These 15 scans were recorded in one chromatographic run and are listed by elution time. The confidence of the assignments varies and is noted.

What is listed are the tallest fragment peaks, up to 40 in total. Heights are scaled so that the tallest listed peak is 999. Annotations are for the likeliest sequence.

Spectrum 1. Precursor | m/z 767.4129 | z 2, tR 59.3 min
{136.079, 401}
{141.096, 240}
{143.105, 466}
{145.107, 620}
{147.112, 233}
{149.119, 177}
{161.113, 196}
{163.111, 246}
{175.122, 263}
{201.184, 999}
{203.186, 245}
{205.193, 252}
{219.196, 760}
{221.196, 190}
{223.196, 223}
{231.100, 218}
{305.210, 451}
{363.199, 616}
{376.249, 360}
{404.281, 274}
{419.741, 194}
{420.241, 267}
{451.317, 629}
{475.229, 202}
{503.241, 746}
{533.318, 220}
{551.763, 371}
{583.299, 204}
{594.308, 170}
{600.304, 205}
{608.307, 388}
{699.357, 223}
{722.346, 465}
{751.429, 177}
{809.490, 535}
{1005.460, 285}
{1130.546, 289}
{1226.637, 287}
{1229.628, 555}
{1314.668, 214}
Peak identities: y1 (175.122), y4 (475.229), y10 (1130.546), b1 (404.281), b2 (533.318)
Proposed sequence: [iTRAQ8plex]-VEIIANDQ[Deamidated]GNR (0.35) or [iTRAQ8plex]-VEIIANDQGN[Deamidated]R (0.15) or something else (0.50)
Localization is not certain.

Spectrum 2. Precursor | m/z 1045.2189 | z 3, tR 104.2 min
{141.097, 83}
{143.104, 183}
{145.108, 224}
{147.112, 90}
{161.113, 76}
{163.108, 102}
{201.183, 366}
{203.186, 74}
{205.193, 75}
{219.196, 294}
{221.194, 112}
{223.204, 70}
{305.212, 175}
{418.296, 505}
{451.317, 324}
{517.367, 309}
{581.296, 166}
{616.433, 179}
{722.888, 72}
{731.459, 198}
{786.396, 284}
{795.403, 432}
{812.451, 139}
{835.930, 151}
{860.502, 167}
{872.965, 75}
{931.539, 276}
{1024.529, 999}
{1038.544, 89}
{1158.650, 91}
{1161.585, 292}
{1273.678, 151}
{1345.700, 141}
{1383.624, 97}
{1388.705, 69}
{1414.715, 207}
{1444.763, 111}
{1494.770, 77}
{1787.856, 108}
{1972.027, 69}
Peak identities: y1 (451.317), y4 (812.451), y6 (1024.529), y7 (1161.585), y7++ (581.296), y9 (1345.700), y10 (1444.763), y10++ (722.888), y13++ (872.965), b1 (418.296), b2 (517.367), b3 (616.433), b4 (731.459), b5 (860.502), b6 (931.539), b8 (1158.650), b9 (1273.678), b10 (1388.705), b16 (1972.027), cleaved tag (305.212)
Proposed sequence: [iTRAQ8plex]-LVVDEAINDDNSVVALHPDTMEK[iTRAQ8plex] with an M+1 precursor (0.99)
Modifications: an iTRAQ 8-plex tag on the N-terminus and an iTRAQ 8-plex tag on K23
Backbone bonds with an ion: 15 of 22
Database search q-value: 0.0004

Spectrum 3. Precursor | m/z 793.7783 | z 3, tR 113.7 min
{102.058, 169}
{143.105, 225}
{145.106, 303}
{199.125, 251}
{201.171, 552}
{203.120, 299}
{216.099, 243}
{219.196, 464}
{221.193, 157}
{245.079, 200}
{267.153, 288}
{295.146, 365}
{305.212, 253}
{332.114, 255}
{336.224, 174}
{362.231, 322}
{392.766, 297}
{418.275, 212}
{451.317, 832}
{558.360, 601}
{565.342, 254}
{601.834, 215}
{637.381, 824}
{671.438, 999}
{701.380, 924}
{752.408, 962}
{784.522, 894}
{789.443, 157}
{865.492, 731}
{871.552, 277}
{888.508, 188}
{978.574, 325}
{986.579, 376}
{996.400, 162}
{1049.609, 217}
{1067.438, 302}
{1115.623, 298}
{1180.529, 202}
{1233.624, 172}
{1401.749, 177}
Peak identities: y6 (752.408), y7 (865.492), y8 (978.574), y9 (1049.609), b11 (1401.749), b11++ (701.380)
Proposed sequence: [iTRAQ8plex]-TSAYYRGAVGALLVYDVTR (0.40) or something else (0.60)

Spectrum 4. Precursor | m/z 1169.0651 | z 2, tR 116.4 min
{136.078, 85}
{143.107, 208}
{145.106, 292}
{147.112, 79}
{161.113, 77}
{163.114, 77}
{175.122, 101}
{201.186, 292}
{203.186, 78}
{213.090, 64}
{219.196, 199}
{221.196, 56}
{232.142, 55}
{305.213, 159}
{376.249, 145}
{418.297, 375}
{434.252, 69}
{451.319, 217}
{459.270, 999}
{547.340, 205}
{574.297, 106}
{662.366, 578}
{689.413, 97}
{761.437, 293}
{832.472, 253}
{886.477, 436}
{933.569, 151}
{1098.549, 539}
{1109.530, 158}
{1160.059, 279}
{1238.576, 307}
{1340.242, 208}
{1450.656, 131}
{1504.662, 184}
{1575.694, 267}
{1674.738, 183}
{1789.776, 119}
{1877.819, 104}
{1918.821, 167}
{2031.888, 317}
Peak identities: y1 (175.122), y2 (232.142), y5 (459.270), y6 (574.297), y10 (886.477), y12 (1098.549), y15 (1504.662), y16 (1575.694), y18 (1789.776), y19 (1918.821), b1 (418.297), b2 (547.340), b3 (662.366), b4 (761.437), b5 (832.472), b7 (1109.530), b8 (1238.576), b10 (1450.656), precursor-NH3++ (1160.059), cleaved tag (305.213)
Proposed sequence: [iTRAQ8plex]-LEDVAC[Methylthio]QEPDAALGN[Deamidated]GGLGR with an M+1 precursor (0.90)
Modifications: an iTRAQ 8-plex tag on the N-terminus, methylthio (MMTS) blocking on C6 and deamidation on N15
Backbone bonds with an ion: 12 of 19

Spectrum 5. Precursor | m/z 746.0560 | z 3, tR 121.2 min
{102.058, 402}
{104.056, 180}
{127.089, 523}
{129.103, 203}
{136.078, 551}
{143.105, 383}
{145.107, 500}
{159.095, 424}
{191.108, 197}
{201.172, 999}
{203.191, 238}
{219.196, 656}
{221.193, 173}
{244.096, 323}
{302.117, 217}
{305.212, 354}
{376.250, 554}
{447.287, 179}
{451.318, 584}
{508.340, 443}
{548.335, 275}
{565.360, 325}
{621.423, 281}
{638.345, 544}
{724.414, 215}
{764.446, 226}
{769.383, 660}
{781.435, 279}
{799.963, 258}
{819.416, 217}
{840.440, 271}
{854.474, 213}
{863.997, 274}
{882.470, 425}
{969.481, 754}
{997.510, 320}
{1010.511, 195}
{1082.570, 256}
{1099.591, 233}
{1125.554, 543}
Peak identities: y1 (451.318), y2 (565.360), y4 (781.435), y6 (997.510), b1 (376.250), b3 (638.345), b4 (769.383), b5 (882.470), b7 (1125.554), y2-NH3 (548.335), a5 (854.474), cleaved tag (305.212)
Proposed sequence: [iTRAQ8plex]-AFDMIQDISESENK[iTRAQ8plex] with an M+1 precursor (0.99)
Modifications: an iTRAQ 8-plex tag on the N-terminus and an iTRAQ 8-plex tag on K14
Backbone bonds with an ion: 9 of 13
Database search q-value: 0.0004

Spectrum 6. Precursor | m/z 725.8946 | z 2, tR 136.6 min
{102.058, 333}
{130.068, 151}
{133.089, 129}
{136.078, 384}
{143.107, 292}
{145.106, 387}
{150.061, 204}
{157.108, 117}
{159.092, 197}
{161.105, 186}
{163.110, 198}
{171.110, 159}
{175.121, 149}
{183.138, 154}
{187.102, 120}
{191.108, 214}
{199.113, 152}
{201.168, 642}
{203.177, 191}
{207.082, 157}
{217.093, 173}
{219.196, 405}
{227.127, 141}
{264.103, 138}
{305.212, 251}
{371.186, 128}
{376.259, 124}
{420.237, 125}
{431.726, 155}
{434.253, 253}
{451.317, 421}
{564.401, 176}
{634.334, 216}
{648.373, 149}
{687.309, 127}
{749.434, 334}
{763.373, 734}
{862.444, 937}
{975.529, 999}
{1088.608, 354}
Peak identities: y1 (150.061), y2 (207.082), y3 (264.103), b1 (420.237), b3 (634.334), b4 (763.373), b5 (862.444), b6 (975.529), b7 (1088.608), cleaved tag (305.212)
Proposed sequence: [iTRAQ8plex]-DVDEVLLVGGM (0.99)
Modifications: an iTRAQ 8-plex tag on the N-terminus
Precursor error: +3.8 ppm
Backbone bonds with an ion: 9 of 10
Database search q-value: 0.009

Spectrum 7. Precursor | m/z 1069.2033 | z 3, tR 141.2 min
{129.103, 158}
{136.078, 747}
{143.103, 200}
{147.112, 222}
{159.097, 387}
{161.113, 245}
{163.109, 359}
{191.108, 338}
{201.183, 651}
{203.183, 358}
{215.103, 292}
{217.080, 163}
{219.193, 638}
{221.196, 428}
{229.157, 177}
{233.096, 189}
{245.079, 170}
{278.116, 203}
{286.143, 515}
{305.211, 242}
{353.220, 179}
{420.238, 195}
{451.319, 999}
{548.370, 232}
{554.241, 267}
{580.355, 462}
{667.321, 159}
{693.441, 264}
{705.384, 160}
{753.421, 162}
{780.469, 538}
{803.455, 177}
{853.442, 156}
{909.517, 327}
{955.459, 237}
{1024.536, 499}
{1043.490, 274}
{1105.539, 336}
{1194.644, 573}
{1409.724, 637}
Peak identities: y1 (451.319), y2 (580.355), y3 (693.441), y4 (780.469), y5 (909.517), y6 (1024.536), y8 (1194.644), y11 (1409.724), y11++ (705.384), b2 (215.103), b3 (286.143), b10 (1043.490), internal ES (217.080), imm Y (136.078), cleaved tag (305.211)
Proposed sequence: VDAIDEASLEYNYSIIGGTGLDESLEK[iTRAQ8plex] (0.90)
Modifications: an iTRAQ 8-plex tag on K27
Precursor error: +0.4 ppm
Backbone bonds with an ion: 11 of 26

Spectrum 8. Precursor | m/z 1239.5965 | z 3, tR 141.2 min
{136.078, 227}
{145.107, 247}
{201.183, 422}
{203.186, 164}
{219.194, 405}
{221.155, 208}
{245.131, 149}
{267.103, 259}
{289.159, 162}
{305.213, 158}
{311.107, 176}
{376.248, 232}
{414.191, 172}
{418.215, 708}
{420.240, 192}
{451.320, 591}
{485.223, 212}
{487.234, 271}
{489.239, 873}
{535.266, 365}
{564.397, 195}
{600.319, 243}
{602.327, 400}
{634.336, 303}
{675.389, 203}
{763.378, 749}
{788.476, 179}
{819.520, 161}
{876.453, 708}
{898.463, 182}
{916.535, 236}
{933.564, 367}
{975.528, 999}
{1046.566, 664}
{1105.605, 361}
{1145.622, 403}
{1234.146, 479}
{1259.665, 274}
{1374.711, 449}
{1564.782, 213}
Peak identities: b1 (420.240), b2 (535.266), b3 (634.336), b4 (763.378), b5 (876.453), b6 (975.528), b7 (1046.566), b8 (1145.622), b9 (1259.665), b10 (1374.711), imm Y (136.078), cleaved tag (305.213)
Proposed sequence: [iTRAQ8plex]-DDVELVAVNDPFITTDYMTYM[Oxidation]FK[iTRAQ8plex]YDS (0.45) or [iTRAQ8plex]-DDVELVAVNDPFITTDYM[Oxidation]TYMFK[iTRAQ8plex]YDS (0.40)
Localization is not certain.

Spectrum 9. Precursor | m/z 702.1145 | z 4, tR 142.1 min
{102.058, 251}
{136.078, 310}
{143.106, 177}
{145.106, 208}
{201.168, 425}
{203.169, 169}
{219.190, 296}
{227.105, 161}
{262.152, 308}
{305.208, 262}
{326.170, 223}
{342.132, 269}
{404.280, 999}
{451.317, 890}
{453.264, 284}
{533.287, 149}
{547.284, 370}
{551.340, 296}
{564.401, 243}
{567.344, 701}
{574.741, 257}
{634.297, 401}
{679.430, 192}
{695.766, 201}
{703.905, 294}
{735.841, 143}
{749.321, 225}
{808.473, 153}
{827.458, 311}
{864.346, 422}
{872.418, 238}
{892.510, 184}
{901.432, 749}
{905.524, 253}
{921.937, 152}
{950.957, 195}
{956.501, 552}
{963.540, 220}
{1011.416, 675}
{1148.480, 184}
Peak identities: y1 (451.317), y2 (564.401), y3 (679.430), y4 (808.473), y5 (905.524), y5++ (453.264), y12++ (872.418), b1 (404.280), b2 (567.344), b5 (892.510), b6 (963.540), internal PLD (326.170), internal PED (342.132)
Proposed sequence: [iTRAQ8plex]-VYPLDAVFDNPEDVPEDIK[iTRAQ8plex] with a sodium ion in place of a proton (+21.982 Da); the site is not settled (0.90)

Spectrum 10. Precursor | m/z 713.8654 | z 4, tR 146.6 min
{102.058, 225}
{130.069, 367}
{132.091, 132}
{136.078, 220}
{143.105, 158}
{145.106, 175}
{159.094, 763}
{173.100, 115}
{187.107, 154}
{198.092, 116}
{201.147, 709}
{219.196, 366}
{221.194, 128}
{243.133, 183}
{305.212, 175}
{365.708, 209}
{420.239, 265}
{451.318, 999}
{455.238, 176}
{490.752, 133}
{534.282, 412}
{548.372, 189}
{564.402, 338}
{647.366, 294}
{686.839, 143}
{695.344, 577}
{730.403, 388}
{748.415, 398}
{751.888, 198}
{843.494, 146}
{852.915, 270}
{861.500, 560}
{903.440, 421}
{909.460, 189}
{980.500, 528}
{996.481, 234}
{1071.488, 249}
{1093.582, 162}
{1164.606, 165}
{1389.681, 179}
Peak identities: y1 (451.318), y2 (564.402), y9 (1389.681), y9++ (695.344), y10++ (751.888), y12++ (852.915), y13++ (903.440), y14++ (996.481), b1 (420.239), b2 (534.282), b3 (647.366), b4 (748.415), b5 (861.500), b4-H2O (730.403), b5-H2O (843.494), imm W (159.094), cleaved tag (305.212)
Proposed sequence: [iTRAQ8plex]-DNLTLWTSDIPEEGEDFLK[iTRAQ8plex] with a sodium ion in place of a proton (+21.982 Da); the site is not settled (0.90)

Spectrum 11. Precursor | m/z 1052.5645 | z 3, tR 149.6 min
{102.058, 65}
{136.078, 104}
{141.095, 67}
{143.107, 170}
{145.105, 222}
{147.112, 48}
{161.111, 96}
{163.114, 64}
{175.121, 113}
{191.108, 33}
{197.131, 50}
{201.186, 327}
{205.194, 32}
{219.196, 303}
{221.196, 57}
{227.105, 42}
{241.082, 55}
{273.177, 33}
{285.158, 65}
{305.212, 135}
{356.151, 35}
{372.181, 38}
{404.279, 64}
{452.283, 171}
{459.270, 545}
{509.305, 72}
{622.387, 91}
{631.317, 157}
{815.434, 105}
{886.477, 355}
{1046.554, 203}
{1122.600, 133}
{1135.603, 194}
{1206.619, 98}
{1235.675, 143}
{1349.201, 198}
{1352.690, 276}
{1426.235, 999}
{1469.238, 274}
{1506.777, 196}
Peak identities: y1 (175.121), y5 (459.270), y7 (631.317), y9 (815.434), y10 (886.477), y23++ (1352.690), b1 (452.283), b2 (509.305), b3 (622.387), b7 (1122.600), b8 (1235.675), b14++ (1135.603), b16++ (1206.619), b19++ (1349.201), precursor-H2O+++ (1046.554), internal GGLG (285.158), cleaved tag (305.212)
Proposed sequence: [iTRAQ8plex]-FGLQ[Deamidated]LEEITEQEK[iTRAQ8plex]DAALGN[Deamidated]GGLGR (0.80) or something else (0.20)

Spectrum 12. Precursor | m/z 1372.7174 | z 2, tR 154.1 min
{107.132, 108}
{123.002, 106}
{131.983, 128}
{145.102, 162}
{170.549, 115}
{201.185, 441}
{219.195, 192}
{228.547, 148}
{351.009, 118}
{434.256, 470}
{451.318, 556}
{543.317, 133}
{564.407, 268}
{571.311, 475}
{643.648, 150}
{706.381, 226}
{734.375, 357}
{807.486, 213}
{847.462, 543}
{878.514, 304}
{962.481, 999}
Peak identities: y1 (451.318), y2 (564.407), y4 (807.486), y5 (878.514), b1 (434.256), b2 (571.311), b3 (734.375), b4 (847.462), b5 (962.481), a2 (543.317), a3 (706.381)
Proposed sequence: [iTRAQ8plex]-EHYLN[Deamidated]TEEFIDAVANELK[iTRAQ8plex] (0.80) or [iTRAQ8plex]-EHYLNTEEFIDAVANELK[iTRAQ8plex] with an M+1 precursor (0.10)
Deamidation and a 13C precursor both add about 1 Da.

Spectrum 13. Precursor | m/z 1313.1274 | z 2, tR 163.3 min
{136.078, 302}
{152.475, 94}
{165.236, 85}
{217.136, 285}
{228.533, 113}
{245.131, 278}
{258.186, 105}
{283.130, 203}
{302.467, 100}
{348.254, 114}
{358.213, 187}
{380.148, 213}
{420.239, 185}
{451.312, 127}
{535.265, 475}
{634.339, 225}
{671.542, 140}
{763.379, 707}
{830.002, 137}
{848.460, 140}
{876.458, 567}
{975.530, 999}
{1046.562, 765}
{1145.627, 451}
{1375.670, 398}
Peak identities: y2 (283.130), b1 (420.239), b2 (535.265), b3 (634.339), b4 (763.379), b5 (876.458), b6 (975.530), b7 (1046.562), b8 (1145.627), internal PF (245.131), internal PFI (358.213), internal TDY (380.148), imm Y (136.078)
Proposed sequence: [iTRAQ8plex]-DDVELVAVNDPFITTDYMTY (0.90)
Modifications: an iTRAQ 8-plex tag on the N-terminus
Precursor error: -4.1 ppm
Backbone bonds with an ion: 9 of 19
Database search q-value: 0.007

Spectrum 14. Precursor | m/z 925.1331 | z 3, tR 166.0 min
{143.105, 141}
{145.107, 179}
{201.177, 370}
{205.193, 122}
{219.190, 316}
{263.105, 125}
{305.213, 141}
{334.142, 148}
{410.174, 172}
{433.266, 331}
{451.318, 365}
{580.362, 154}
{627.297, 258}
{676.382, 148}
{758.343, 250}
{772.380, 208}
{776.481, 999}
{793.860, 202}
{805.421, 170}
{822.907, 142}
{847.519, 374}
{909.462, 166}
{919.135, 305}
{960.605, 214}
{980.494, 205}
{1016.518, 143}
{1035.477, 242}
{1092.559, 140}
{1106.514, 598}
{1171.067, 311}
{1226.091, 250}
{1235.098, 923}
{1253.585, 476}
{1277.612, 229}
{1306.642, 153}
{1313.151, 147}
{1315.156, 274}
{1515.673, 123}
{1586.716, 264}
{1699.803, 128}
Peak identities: y1 (451.318), y6 (1016.518), y18++ (1171.067), b1 (433.266), b5 (909.462), b6 (980.494), precursor-H2O+++ (919.135), cleaved tag (305.213)
Proposed sequence: [iTRAQ8plex]-QAFEEAIAELDTLGEESYK[iTRAQ8plex] with a sodium ion in place of a proton (+21.982 Da); the site is not settled (0.40) or something else (0.60)

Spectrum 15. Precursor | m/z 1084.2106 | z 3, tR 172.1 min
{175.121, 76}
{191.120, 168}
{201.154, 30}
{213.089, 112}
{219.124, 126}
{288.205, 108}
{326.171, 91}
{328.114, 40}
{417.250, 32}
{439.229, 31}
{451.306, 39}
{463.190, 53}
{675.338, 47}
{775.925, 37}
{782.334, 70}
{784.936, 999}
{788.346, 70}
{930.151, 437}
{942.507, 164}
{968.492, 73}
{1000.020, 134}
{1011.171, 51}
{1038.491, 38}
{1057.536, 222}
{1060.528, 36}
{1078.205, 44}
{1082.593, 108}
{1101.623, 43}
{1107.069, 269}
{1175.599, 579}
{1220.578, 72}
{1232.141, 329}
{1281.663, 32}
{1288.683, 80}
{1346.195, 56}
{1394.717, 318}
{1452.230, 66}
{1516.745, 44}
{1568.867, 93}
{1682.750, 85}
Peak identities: y1 (175.121), y2 (288.205), y3 (417.250), y9 (1101.623), y13 (1568.867), y13++ (784.936), y16++ (942.507), y17++ (1000.020), y18++ (1057.536), y19++ (1107.069), y20++ (1175.599), y21++ (1232.141), y22++ (1288.683), y23++ (1346.195), y24++ (1394.717), y25++ (1452.230), y25+++ (968.492), y26++ (1516.745), y27+++ (1060.528), b7 (788.346), b9 (1038.491), b15 (1682.750), y13-H2O++ (775.925), a2 (191.120), precursor-H2O+++ (1078.205), internal DP (213.089), internal PDI (326.171), internal DPD (328.114)
Proposed sequence: AFEDPDIIHVDDTVDPVRDLEIISEELR (0.99)
Modifications: none
Precursor error: +1.8 ppm
Backbone bonds with an ion: 17 of 27

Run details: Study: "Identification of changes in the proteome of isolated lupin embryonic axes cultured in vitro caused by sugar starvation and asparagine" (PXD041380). The study covers Lupinus albus and Lupinus mutabilis. Experimental condition: material: embryonic axes; time: 96 h in vitro culture; medium: Heller medium. Proteins were subjected to digestion with trypsin. Spectra were acquired on Q Exactive.